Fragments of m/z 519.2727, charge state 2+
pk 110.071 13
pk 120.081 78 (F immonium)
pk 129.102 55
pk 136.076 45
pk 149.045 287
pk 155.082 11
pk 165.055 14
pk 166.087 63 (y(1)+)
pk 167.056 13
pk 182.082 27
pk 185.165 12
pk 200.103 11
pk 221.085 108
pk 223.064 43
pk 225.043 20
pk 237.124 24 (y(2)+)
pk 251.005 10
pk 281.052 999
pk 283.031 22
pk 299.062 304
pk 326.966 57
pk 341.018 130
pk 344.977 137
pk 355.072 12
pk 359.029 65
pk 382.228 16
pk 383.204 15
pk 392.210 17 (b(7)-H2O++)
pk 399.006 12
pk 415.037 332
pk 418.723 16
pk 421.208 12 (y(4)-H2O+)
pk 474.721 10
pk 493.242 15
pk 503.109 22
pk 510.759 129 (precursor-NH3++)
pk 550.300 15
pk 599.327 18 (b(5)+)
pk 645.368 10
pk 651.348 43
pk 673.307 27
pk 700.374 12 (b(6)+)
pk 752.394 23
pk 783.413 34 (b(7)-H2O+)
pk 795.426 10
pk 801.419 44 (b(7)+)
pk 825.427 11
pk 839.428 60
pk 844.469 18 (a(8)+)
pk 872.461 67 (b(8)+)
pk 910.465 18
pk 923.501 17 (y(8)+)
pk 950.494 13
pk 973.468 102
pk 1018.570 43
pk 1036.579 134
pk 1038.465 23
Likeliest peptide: NQRVTTTAF [0.90]
PTMs: none | Calculated monoisotopic mass: 1036.5302 Da | Precursor mass error: +0.7 ppm | Share of listed intensity explained: 14% | Cleavages seen: 5 of 8 | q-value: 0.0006 | Protein match: Maestro heat-like repeat-containing protein family member 1 (MROH1, Q8NDA8) | Location: 1337-1345 | Taxon: Homo sapiens | Precursor neutral mass: 1036.531 Da

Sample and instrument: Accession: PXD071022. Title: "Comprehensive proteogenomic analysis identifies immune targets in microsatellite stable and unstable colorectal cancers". Material from Homo sapiens was analysed. Sample conditions: material: primary tumor tissue (colon); clinical group: colorectal adenocarcinoma; extract: HLA class I peptides (W6/32 immunoprecipitation). Protease digestion: not performed. Instrument: Orbitrap Ascend.